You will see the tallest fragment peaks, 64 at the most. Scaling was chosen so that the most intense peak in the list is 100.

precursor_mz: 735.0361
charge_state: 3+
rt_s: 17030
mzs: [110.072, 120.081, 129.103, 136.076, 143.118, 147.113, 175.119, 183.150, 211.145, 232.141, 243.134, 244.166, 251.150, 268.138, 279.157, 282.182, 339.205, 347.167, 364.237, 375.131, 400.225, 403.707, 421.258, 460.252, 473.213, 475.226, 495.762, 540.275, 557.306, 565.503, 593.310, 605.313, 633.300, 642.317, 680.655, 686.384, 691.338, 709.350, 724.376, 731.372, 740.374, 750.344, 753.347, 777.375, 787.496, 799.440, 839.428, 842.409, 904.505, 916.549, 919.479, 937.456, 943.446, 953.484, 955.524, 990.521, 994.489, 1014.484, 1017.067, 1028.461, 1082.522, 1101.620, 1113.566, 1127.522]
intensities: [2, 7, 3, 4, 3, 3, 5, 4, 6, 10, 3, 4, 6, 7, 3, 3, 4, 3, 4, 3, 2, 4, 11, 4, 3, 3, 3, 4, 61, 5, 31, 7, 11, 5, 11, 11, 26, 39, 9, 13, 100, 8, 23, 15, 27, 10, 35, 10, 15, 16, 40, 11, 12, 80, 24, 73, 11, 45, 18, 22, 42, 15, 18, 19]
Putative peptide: LHIEESPLAMENVFGDFVR (confident)
Cleavages seen: 13 of 18 | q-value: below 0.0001 | Source protein: Brix domain-containing protein (BN1205_052570, B9QHC0) | Taxon: Toxoplasma gondii
Interpreted peaks:
y6	740.37
y8	953.48
b9	990.52
y9	1082.52
b8	919.48
b6	709.35
y7	839.43
y5	593.31
b6-H2O	691.34
y3	421.26
imm(F)	120.08
b2	251.15
int. PL	211.15
y1	175.12
b7^2	403.71
int. PL-CO	183.15
b8^2	460.25
b3	364.24
b9^2	495.76
int. MEN	375.13
int. PLA	282.18
int. IE	243.13
imm(H)	110.07

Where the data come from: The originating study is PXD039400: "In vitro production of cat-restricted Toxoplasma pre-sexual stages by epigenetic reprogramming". The study's record names Homo sapiens and Toxoplasma gondii RH. The sample: strain: RH AP2XII-1 mAID / AP2XI-2 mAID; material: infected human foreskin fibroblast cells; genotype: AP2XII-1 and AP2XI-2 conditional double knockdown (auxin-inducible degron); treatment: indole-3-acetic acid (AP2 depletion); time: 48 h; medium: DMEM with 10% fetal bovine serum. Digestion enzyme: trypsin. The spectra were recorded on Q Exactive HF.